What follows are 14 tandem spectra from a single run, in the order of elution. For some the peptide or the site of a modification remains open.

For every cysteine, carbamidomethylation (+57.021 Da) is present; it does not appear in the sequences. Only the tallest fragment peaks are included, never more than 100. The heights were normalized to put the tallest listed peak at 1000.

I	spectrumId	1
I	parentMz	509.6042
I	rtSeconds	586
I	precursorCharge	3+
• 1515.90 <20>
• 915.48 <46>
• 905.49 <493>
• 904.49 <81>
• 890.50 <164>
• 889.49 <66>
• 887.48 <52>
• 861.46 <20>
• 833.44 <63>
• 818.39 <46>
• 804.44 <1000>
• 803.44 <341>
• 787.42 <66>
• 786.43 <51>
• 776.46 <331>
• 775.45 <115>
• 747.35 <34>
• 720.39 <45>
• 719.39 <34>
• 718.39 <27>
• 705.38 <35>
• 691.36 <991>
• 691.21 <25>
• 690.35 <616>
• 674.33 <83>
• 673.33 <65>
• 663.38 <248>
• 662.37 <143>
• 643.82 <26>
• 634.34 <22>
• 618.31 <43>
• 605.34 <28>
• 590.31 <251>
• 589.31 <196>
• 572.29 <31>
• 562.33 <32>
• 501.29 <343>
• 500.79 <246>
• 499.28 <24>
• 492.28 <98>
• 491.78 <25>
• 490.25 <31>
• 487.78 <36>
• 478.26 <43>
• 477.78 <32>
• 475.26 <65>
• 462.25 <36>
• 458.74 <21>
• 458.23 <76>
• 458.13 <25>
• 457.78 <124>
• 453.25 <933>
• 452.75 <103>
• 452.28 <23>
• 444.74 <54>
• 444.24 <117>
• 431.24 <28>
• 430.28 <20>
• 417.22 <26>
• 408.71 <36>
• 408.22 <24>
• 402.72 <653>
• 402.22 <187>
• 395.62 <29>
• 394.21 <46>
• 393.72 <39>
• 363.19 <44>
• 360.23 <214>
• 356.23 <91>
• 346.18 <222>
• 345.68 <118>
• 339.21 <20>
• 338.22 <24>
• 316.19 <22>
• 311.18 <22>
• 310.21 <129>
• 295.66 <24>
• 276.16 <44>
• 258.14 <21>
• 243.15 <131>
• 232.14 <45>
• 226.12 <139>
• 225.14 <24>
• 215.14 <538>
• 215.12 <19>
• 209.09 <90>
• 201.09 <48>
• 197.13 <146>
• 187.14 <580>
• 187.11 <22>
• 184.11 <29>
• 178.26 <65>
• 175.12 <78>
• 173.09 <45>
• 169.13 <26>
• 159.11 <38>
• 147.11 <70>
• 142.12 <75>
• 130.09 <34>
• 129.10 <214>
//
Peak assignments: none
Shortlist: no confident match

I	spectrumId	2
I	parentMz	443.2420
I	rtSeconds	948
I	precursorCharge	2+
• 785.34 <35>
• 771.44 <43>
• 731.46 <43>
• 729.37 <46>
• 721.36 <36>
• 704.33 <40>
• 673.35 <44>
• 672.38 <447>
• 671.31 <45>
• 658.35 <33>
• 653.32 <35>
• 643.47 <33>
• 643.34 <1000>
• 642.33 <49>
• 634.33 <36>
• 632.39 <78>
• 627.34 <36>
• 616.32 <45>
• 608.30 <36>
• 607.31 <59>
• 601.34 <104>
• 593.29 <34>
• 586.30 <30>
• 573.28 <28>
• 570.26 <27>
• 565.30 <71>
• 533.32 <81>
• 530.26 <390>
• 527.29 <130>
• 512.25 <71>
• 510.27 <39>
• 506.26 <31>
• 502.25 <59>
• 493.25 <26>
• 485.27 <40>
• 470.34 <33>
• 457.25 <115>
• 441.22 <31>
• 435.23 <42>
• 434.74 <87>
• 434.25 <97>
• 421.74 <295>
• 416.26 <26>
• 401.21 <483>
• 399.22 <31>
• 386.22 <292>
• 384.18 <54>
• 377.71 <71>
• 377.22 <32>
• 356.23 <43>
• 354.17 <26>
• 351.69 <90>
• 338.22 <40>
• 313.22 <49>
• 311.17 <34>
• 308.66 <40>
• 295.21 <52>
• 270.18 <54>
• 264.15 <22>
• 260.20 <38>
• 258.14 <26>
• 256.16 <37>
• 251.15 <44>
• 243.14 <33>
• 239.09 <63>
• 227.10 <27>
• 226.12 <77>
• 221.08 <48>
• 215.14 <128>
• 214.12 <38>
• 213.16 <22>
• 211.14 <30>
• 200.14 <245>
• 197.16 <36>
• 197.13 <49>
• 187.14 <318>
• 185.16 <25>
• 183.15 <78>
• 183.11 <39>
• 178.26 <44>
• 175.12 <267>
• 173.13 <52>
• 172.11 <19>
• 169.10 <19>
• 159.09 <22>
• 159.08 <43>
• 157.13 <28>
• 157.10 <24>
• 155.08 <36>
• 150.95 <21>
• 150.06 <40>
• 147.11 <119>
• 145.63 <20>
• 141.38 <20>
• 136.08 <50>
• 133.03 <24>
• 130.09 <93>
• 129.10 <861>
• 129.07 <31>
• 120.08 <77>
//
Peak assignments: 175.12 = y1; 401.21 = y3; 530.26 = y4; 643.34 = y5; 771.44 = y6; 386.22 = y6^2; 243.14 = b2; 356.23 = b3; 485.27 = b4; 384.18 = y3-17; 512.25 = y4-18; 377.22 = y6-18^2; 377.71 = y6-17^2; 226.12 = b2-17; 338.22 = b3-18; 565.30 = b5-17
Shortlist:
1. [Carbamyl]-AKLEPER: 85%
2. something unlisted: 15%

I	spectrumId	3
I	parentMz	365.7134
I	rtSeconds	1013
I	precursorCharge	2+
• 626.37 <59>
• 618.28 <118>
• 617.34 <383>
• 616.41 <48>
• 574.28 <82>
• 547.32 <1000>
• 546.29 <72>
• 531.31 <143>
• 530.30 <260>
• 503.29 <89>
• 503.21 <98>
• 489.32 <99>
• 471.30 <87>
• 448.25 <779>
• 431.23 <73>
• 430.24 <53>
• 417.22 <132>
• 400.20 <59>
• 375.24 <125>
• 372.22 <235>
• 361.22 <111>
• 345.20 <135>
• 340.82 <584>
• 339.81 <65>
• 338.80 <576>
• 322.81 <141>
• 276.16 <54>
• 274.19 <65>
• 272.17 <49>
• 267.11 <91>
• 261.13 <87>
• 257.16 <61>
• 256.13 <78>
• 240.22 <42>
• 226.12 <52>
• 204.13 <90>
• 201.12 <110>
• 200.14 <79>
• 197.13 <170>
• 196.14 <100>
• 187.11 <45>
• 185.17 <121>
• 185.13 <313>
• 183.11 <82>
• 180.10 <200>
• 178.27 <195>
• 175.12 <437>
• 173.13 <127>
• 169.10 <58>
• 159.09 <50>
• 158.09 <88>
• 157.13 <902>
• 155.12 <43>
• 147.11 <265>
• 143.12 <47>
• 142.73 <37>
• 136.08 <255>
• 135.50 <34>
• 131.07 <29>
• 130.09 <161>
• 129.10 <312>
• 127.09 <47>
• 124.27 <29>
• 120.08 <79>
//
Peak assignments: 147.11 = y1; 204.13 = y2; 375.24 = y3; 503.29 = y5; 617.34 = y6; 129.10 = y1-18; 130.09 = y1-17; 187.11 = y2-17; 200.14 = a2; 257.16 = a3
Shortlist:
1. LNGAK[Carbamyl]GK: 40%
2. LSLGAGGR: 20%
3. something unlisted: 40%

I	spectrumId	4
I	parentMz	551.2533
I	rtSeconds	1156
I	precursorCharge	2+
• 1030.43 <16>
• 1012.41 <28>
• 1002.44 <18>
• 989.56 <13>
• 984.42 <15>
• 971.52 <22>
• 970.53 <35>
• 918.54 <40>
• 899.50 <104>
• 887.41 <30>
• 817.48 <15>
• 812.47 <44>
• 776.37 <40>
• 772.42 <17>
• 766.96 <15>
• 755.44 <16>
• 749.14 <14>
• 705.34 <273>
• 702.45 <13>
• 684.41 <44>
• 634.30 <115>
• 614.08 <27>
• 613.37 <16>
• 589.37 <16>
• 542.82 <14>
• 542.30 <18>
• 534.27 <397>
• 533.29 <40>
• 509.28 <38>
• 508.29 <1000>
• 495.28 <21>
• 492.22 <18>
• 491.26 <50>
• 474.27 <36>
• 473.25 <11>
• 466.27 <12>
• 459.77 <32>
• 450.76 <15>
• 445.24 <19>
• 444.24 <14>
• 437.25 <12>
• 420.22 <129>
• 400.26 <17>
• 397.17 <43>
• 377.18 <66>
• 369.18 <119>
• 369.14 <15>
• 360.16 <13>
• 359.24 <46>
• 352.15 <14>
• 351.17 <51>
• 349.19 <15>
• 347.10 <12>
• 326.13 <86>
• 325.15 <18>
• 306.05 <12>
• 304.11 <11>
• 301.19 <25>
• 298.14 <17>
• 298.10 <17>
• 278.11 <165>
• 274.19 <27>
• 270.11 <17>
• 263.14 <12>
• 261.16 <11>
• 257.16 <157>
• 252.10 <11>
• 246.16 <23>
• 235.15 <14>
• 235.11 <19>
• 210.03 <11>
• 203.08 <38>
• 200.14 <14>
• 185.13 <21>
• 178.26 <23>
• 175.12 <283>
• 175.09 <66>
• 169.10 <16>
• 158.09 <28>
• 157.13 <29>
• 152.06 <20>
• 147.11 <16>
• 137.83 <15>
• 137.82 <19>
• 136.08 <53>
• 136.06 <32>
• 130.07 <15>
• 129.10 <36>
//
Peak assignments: 175.12 = y1; 246.16 = y2; 359.24 = y3; 474.27 = y4; 634.30 = y5; 705.34 = y6; 776.37 = y7; 326.13 = b3; 397.17 = b4; 158.09 = y1-17; 887.41 = y8-18; 984.42 = y9-18; 169.10 = a2; 298.14 = a3; 369.18 = a4; 298.10 = N[Ammonia-loss]EA internal
Shortlist:
1. VN[Ammonia-loss]EAACDIAR: 75%
2. something unlisted: 25%

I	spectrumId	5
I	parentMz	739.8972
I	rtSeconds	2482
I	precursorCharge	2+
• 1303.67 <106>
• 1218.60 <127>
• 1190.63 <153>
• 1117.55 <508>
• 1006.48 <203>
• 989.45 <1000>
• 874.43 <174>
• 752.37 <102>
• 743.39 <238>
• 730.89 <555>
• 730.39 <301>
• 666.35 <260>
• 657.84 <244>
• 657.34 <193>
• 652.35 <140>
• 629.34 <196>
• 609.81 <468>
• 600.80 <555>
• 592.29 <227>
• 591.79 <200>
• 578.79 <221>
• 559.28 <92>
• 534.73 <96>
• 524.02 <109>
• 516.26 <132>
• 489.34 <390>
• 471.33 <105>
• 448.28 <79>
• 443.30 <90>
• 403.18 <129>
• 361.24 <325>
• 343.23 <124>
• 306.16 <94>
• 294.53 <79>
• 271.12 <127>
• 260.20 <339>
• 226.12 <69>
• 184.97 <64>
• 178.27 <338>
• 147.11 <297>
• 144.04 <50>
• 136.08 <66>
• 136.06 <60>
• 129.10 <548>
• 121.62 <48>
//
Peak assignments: 147.11 = y1; 260.20 = y2; 361.24 = y3; 489.34 = y4; 1190.63 = y10; 403.18 = b3; 516.26 = b4; 629.34 = b5; 743.39 = b6; 874.43 = b7; 989.45 = b8; 1117.55 = b9; 559.28 = b9^2; 1218.60 = b10; 609.81 = b10^2; 666.35 = b11^2; 129.10 = y1-18; 343.23 = y3-18; 471.33 = y4-18; 271.12 = b2-17; 600.80 = b10-18^2; 657.34 = b11-18^2; 657.84 = b11-17^2; 730.39 = precursor-18^2; 730.89 = precursor-17^2
Shortlist:
1. MRDILNMDKTLK at M+1: 99%

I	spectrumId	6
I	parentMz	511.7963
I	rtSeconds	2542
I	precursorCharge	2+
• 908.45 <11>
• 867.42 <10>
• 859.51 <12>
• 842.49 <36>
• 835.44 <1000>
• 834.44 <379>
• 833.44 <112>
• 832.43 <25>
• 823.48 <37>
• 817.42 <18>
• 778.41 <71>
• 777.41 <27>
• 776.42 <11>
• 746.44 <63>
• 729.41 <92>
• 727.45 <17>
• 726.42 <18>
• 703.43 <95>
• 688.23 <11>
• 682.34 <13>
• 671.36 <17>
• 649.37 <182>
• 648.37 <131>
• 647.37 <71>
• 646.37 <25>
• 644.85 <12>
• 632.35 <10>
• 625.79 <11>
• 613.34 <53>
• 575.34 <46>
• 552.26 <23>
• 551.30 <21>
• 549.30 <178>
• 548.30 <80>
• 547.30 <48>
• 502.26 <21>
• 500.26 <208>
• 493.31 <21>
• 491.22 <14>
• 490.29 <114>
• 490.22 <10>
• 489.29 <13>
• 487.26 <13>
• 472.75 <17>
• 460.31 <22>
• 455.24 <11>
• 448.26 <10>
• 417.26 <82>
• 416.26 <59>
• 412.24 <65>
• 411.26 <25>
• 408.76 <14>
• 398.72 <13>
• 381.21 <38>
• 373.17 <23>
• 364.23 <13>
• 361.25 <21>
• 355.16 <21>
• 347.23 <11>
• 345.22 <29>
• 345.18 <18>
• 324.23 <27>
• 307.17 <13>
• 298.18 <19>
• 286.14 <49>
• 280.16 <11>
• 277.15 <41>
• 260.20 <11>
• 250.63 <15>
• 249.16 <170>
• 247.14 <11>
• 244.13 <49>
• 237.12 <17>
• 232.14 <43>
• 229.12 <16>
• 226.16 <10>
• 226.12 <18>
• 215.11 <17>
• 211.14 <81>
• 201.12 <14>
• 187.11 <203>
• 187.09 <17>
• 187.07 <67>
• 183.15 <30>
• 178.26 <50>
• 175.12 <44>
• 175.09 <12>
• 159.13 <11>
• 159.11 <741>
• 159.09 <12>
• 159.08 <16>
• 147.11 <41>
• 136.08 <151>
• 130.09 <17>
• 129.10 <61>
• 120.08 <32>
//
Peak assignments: 147.11 = y1; 260.20 = y2; 361.25 = y3; 460.31 = y4; 575.34 = y5; 746.44 = y6; 859.51 = y7; 277.15 = b2; 448.26 = b3; 129.10 = y1-18; 130.09 = y1-17; 729.41 = y6-17; 842.49 = y7-17; 249.16 = a2; 136.08 = immonium Y
Shortlist:
1. YLK[Carbamyl]DVTLK: 40%
2. something unlisted: 60%

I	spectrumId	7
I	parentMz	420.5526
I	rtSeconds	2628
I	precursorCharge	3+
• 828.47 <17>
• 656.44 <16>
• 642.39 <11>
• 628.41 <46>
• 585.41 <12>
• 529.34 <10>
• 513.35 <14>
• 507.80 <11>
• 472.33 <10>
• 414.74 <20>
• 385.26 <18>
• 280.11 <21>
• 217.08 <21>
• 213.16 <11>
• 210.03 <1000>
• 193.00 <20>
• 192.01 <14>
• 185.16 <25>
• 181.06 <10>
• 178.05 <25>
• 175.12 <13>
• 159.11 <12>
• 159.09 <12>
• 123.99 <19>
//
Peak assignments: 175.12 = y1; 385.26 = y3; 513.35 = y4; 642.39 = y5; 828.47 = y6; 414.74 = y6^2; 217.08 = a2; 159.09 = immonium W
Shortlist:
1. DESVWEKPLR at M+1: 90%

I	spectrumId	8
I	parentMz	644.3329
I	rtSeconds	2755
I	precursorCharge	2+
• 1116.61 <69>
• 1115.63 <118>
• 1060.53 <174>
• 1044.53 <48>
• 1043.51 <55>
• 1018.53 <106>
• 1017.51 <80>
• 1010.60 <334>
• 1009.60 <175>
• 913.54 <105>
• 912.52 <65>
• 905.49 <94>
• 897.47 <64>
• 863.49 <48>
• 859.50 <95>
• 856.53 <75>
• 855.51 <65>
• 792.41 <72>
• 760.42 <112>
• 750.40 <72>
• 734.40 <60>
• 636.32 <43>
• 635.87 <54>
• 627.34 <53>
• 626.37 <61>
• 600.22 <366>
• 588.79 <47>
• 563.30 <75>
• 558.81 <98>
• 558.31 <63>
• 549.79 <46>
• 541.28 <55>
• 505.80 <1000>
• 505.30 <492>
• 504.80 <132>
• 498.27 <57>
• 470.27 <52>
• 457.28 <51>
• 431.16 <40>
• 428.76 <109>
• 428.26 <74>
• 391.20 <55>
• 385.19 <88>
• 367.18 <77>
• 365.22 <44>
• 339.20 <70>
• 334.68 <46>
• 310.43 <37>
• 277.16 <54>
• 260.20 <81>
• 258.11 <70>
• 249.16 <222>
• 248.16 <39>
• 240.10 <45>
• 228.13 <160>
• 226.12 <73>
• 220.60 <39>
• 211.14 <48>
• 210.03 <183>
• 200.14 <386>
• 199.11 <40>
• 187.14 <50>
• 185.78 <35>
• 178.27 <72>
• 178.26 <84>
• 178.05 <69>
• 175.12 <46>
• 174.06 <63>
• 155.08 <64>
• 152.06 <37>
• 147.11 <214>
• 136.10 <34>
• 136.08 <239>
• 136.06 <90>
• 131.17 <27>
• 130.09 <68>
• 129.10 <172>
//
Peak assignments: 147.11 = y1; 248.16 = y2; 563.30 = y5; 734.40 = y6; 897.47 = y7; 1060.53 = y8; 228.13 = b2; 391.20 = b3; 129.10 = y1-18; 130.09 = y1-17; 1043.51 = y8-17; 200.14 = a2; 136.08 = immonium Y
Shortlist:
1. NIYYK[Carbamyl]SDLTK: 75%
2. something unlisted: 25%

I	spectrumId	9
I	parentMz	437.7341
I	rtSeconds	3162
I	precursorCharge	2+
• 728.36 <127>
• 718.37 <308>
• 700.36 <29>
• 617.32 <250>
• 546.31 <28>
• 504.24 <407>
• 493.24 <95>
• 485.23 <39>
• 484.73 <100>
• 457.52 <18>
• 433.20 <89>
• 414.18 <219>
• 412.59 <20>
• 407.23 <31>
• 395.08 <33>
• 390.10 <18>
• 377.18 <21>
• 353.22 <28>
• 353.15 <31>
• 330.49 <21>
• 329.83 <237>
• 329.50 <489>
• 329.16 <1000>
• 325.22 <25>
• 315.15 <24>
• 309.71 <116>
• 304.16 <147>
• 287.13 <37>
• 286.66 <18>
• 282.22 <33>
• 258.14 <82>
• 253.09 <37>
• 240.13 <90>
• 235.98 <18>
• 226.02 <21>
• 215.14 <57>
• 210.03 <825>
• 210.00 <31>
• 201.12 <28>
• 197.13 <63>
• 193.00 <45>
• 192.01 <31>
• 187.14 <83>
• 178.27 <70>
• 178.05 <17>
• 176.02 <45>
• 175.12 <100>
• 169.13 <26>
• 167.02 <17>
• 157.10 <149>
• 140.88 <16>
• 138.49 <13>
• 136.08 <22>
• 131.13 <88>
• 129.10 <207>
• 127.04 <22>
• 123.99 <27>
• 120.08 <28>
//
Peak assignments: 175.12 = y1; 304.16 = y2; 433.20 = y3; 504.24 = y4; 617.32 = y5; 718.37 = y6; 157.10 = b1; 258.14 = b2; 287.13 = y2-17; 240.13 = b2-18; 353.22 = b3-18; 129.10 = a1
Shortlist:
1. [Carbamyl]-LTIAEER: 90%

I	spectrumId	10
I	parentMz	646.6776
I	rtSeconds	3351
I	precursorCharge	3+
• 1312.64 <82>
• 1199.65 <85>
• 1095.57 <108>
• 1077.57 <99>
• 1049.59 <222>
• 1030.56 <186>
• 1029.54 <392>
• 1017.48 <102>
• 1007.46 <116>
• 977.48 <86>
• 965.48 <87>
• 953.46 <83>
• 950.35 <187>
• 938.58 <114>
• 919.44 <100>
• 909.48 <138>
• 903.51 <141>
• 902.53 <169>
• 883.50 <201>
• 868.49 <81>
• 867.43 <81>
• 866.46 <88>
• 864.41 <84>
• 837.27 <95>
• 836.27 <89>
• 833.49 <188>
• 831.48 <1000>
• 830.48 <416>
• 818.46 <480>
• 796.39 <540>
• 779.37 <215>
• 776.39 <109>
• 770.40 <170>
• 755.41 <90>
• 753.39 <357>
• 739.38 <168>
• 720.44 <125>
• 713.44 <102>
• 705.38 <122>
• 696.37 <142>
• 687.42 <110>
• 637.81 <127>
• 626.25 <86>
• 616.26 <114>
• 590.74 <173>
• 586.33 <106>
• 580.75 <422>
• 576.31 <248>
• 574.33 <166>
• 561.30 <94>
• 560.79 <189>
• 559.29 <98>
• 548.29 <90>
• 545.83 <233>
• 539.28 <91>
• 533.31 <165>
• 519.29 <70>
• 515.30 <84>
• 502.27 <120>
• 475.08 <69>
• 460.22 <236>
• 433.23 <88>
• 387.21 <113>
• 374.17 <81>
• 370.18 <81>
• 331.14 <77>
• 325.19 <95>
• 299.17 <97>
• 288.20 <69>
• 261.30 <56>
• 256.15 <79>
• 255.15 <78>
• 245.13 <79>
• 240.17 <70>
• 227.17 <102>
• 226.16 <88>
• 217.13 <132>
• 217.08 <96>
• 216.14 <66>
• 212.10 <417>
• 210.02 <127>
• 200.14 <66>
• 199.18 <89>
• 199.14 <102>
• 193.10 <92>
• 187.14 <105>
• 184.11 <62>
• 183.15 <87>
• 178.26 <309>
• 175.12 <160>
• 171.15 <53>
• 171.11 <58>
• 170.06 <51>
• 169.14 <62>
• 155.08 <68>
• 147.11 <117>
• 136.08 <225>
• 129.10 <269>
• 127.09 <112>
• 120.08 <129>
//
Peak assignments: 147.11 = y1; 519.29 = y4; 576.31 = y5; 739.38 = y6; 370.18 = y6^2; 796.39 = y7; 909.48 = y8; 560.79 = y10^2; 574.33 = b5; 687.42 = b6; 818.46 = b7; 1029.54 = b9; 1199.65 = b11; 129.10 = y1-18; 559.29 = y5-17; 779.37 = y7-17; 299.17 = GQI internal; 325.19 = PNI internal; 120.08 = immonium F; 136.08 = immonium Y
Shortlist:
1. FKGQILMPNIGYGSNK[Carbamyl]K: 90%

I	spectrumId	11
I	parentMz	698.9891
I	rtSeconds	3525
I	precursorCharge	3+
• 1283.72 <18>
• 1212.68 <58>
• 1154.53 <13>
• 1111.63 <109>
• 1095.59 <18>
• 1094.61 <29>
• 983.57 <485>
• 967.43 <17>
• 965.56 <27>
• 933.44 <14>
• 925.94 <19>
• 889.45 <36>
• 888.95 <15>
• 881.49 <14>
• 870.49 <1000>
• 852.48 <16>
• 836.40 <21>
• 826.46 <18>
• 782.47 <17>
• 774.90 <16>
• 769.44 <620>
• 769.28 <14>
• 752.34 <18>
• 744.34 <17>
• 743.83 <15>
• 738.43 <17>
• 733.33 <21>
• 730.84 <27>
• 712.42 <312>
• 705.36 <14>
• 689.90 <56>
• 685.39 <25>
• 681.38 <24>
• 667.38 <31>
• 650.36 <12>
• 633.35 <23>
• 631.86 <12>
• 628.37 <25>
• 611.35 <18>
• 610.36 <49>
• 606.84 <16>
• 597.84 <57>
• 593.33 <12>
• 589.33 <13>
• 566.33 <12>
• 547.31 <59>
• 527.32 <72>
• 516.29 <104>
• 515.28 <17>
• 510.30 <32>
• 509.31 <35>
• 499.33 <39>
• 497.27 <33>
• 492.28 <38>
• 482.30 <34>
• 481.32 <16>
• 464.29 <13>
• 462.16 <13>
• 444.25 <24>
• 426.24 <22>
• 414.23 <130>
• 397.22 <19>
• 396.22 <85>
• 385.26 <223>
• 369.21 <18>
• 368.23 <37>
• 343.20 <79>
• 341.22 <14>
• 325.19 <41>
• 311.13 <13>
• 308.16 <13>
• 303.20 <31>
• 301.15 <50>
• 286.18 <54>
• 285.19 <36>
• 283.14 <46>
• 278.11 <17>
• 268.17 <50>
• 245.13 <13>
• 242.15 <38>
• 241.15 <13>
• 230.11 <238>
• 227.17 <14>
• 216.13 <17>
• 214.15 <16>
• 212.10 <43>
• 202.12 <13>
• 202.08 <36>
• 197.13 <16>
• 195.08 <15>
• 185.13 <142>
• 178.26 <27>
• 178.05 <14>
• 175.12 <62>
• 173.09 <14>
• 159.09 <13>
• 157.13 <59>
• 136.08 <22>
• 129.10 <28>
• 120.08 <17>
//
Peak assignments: 175.12 = y1; 705.36 = y6; 967.43 = y8; 730.84 = y12^2; 925.94 = y15^2; 743.83 = b12-18^2; 136.08 = immonium Y; 744.34 = b12-18^2 iso1
Shortlist:
1. [Carbamyl]-SNYNLPMHKMMNTDLSR: 30%
2. SNYNLPMHK[Carbamyl]MMNTDLSR: 10%
3. something unlisted: 60%

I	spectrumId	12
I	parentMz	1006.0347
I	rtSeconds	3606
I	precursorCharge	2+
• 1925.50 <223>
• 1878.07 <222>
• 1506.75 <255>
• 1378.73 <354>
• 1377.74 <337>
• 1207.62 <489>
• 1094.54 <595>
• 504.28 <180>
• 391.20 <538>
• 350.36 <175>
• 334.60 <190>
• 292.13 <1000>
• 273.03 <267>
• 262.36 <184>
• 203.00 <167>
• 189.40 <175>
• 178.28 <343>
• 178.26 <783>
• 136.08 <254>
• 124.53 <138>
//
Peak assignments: 1094.54 = y10; 1207.62 = y11; 1377.74 = y13; 292.13 = b2; 391.20 = b3; 504.28 = b4; 136.08 = immonium Y; 1378.73 = y13 iso1
Shortlist:
1. YQVIEGIISPVNDSYGKK at M+1: 90%

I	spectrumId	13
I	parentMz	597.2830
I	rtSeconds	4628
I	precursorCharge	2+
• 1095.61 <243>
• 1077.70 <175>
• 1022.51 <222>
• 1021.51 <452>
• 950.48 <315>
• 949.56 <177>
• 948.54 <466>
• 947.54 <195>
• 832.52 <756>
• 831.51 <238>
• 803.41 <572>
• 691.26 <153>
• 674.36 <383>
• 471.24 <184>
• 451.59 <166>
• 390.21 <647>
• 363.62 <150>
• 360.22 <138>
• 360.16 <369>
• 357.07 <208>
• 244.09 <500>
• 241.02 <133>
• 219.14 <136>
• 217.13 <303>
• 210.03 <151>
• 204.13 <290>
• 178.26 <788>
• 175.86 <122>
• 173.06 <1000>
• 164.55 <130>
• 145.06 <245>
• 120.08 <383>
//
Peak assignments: 204.13 = y2; 390.21 = y3; 674.36 = y6; 803.41 = y7; 950.48 = y8; 1021.51 = y9; 173.06 = b1; 244.09 = b2; 691.26 = b6; 145.06 = a1; 120.08 = immonium F
Shortlist:
1. [Carbamyl]-EAFENGLWGK: 90%

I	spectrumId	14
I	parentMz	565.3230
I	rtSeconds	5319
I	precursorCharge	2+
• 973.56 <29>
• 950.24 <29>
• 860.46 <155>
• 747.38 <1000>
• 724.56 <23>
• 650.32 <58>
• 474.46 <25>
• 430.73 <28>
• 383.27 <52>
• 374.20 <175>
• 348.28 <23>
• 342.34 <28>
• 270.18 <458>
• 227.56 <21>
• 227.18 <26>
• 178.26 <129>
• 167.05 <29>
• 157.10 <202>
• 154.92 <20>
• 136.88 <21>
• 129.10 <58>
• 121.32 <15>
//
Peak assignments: 650.32 = y6; 747.38 = y7; 374.20 = y7^2; 860.46 = y8; 430.73 = y8^2; 973.56 = y9; 157.10 = b1; 270.18 = b2; 383.27 = b3; 129.10 = a1; 227.18 = IL internal
Shortlist:
1. [Carbamyl]-LILPGLMSSR: 35%
2. something unlisted: 65%

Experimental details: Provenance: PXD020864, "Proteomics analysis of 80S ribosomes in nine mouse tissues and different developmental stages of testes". In terms of species, the sample is from Mus musculus. The study profiles the protein composition of 80S monosomes purified from nine adult mouse tissues to look for tissue-specific ribosome heterogeneity. It also profiles testes at 1, 2, 3 and 4 weeks after birth to follow ribosome composition during testis development. Experimental condition: material: liver; time: adult; extract: 80S ribosome (monosome) proteins. Digestion: trypsin. MS instrument: Orbitrap Fusion Lumos | fragmentation: HCD.